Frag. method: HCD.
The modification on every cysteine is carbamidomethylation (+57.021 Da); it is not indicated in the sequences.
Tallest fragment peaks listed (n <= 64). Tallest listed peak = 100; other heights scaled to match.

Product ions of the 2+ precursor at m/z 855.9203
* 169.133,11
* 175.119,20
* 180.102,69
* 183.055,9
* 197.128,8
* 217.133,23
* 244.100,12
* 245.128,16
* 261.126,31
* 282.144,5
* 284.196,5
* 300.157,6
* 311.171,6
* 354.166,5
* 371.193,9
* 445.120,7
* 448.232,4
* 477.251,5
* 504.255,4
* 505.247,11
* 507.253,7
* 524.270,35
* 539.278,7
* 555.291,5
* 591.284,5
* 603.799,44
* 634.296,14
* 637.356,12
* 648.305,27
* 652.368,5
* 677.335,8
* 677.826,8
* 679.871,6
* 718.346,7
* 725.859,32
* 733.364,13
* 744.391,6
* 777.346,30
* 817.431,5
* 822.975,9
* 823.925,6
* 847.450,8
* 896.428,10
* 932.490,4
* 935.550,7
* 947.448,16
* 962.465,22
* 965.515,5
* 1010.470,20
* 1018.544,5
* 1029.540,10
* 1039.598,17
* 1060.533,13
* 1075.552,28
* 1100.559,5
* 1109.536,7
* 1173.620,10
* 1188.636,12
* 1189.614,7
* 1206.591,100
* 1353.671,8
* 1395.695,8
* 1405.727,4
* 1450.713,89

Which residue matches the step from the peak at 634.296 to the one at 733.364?
The interval measures 99.068 and matches valine (V), residue mass 99.068.

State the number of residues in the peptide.
The peptide has 14 residues.

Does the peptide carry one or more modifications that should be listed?
Yes, this peptide carries oxidation on M2.

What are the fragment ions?
y1 at 175.119 | b2-CH4SO at 197.128 | int PF-CO at 217.133 | int PF at 245.128 | b2 at 261.126 | int PVN at 311.171 | y3 at 448.232 | a4 at 477.251 | b4 at 505.247 | int PFPVN at 555.291 | y10^2 at 603.799 | y5 at 634.296 | y11^2 at 677.335 | y12^2 at 725.859 | y6 at 733.364 | parent-CH4SO^2 at 823.925 | y7 at 896.428 | y8 at 1010.470 | y9 at 1109.536 | y10 at 1206.591 | y11 at 1353.671 | y12 at 1450.713

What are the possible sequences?
LM[+15.9949]PFPVNYVGECIR (secure)

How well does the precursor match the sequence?
By calculation the m/z is 855.9207, which means an error of -0.5 ppm.